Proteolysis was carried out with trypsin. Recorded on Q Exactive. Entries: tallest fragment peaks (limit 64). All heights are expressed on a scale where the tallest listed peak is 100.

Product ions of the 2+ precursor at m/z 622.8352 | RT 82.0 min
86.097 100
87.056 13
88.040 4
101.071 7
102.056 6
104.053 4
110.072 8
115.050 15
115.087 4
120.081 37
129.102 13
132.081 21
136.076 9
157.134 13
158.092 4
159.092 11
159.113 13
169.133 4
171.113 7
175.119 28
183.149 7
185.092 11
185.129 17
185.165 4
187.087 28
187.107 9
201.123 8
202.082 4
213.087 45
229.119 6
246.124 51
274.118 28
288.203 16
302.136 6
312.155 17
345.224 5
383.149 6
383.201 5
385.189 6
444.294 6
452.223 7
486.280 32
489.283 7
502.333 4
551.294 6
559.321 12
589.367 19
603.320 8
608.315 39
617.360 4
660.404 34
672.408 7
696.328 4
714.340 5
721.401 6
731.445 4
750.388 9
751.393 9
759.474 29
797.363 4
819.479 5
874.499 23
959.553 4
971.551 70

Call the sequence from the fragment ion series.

Precursor at m/z 622.8352 and 2+, hence neutral mass 1243.656 Da.

y series (read from the C-terminus; start 19.018, water plus a proton):
y1 175.119: +156.101 = R
y2 288.203: +113.084 = L/I
y4 502.333: +214.130 = perhaps L/I + T (order unknown)
y5 589.367: +87.034 = S
y6 660.404: +71.037 = A
y7 759.474: +99.070 = V
y8 874.499: +115.025 = D
y9 971.551: +97.052 = P
Spacing between the final y ion and MH+: 273.11 = perhaps C(+57.02) + L/I, or S + W (order unknown)

Reading, N- to C-terminus: {273.11}PDVAS{214.130}LR (unresolved stretches are given as masses). Read L as L or I.

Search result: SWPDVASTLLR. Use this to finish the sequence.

273.11 Da is SW, whose residues add up to 273.111.
214.130 Da is TL, whose residues add up to 214.132.
Whole peptide: calculated 1243.656 Da, measured 1243.656.

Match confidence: 0.99
Labelled peaks:
  86.097 immonium L/I
  88.040 immonium D
  158.092 y1-NH3
  159.092 immonium W
  171.113 int VA
  175.119 y1
  185.092 int PD-CO
  213.087 int PD
  246.124 a2
  274.118 b2
  288.203 y2
  312.155 int PDV
  486.280 y9^2
  502.333 y4
  589.367 y5
  660.404 y6
  759.474 y7
  874.499 y8
  971.551 y9
Apparently also in the isolation window: SVDISESSNEFLDVVAR, 3+, precursor 622.97. Ions: b2 187.107, b3 302.136, y3 345.224, y4 444.294, y5 559.321, y6 672.408